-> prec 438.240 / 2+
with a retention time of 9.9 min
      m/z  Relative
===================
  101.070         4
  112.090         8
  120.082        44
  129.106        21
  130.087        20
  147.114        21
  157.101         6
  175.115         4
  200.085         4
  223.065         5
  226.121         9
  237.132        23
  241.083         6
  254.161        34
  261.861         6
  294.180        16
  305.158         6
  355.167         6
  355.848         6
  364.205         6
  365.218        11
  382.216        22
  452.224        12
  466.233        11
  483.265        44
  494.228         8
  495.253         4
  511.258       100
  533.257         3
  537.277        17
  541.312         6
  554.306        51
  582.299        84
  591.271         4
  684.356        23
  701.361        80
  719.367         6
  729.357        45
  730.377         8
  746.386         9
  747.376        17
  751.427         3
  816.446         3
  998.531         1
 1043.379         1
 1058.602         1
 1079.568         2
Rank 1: RPQEAFK [0.99]
Formula: C39H62N12O11
Monoisotopic mass: 874.4661 Da
Intensity explained: 74%
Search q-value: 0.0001
Protein match: alpha-N-acetylgalactosaminide alpha-2,6-sialyltransferase (ST6GALNAC1, A0A5F9D7B4)
Protein's organism: Oryctolagus cuniculus
Precursor neutral mass: 874.465 Da
Order taken from the database: none
Annotated peaks:
- b4, 511.26
- b5, 582.30
- y6-H2O, 701.36
- a5, 554.31
- b6, 729.36
- a4, 483.27
- imm. F, 120.08
- b2, 254.16
- b2-NH3, 237.13
- b3, 382.22
- y1, 147.11
- y1-NH3, 130.09
- y2, 294.18
- y3, 365.22
- b4-NH3, 494.23
- y6, 719.37
- b3-H2O, 364.21
- imm. Q, 101.07

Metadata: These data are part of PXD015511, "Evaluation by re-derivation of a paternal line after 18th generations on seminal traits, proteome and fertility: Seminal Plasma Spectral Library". Organism(s): Oryctolagus cuniculus. Proteins were proteolysed with trypsin. The data come from TripleTOF 5600.